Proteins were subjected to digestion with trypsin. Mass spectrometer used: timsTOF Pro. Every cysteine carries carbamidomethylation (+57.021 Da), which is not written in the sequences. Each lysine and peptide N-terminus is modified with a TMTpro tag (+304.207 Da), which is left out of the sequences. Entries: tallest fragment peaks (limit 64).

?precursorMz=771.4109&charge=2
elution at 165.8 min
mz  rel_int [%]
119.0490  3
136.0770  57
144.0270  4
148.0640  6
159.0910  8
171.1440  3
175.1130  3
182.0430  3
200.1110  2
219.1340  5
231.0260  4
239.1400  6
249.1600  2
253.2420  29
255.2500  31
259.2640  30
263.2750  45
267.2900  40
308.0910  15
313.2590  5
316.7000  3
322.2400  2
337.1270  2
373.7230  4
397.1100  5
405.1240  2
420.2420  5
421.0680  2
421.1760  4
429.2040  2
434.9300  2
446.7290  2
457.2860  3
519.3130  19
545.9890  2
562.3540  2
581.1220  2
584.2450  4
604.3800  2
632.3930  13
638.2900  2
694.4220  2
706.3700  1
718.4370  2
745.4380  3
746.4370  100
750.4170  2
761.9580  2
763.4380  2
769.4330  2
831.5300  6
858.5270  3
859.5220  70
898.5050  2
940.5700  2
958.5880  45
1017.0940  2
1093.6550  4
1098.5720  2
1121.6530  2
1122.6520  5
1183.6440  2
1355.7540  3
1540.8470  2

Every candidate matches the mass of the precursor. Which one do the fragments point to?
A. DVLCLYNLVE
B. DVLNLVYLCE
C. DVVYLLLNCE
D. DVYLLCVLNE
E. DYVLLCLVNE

DVLNLVYLCE, option B.

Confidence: secure
Peak labels: 308.0910 y_2 | 421.1760 y_3 | 584.2450 y_4 | 420.2420 b_1 | 519.3130 b_2 | 632.3930 b_3 | 746.4370 b_4 | 859.5220 b_5 | 958.5880 b_6 | 1121.6530 b_7 | 831.5300 a_5 | 1093.6550 a_7 | 136.0770 imm. Y